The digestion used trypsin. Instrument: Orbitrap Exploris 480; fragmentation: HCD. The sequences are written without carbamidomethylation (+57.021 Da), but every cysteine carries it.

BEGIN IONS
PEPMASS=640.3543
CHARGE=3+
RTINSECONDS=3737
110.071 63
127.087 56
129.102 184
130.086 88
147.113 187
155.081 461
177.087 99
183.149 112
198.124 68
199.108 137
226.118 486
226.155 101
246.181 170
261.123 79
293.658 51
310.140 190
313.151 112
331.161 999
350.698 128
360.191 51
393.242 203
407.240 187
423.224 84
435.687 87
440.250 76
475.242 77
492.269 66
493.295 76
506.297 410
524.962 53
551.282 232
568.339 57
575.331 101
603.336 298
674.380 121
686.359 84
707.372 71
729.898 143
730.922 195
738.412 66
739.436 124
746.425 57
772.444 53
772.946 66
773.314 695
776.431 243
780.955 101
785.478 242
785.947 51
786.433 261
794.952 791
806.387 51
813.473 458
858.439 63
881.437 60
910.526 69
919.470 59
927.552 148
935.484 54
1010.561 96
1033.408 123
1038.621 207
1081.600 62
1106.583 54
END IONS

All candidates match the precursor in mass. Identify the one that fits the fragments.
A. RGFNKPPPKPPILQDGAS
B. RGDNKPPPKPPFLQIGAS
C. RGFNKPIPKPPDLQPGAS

C

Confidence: secure
Fragment ions: y(2) at 177.09 | internal PGA at 226.12 | b(5)-NH3^2 at 293.66 | internal PPD at 310.14 | y(4)-H2O at 313.15 | y(4) at 331.16 | b(6)^2 at 350.70 | b(7)^2 at 407.24 | internal PPDL at 423.22 | b(4) at 475.24 | internal PPDLQ at 551.28 | b(10)^2 at 568.34 | b(5) at 603.34 | b(12)^2 at 674.38 | b(13)^2 at 730.92 | a(7) at 785.48 | b(14)-H2O^2 at 785.95 | b(14)-NH3^2 at 786.43 | b(14)^2 at 794.95 | b(7) at 813.47 | y(9) at 881.44 | b(8) at 910.53 | b(9) at 1038.62 | y(11) at 1106.58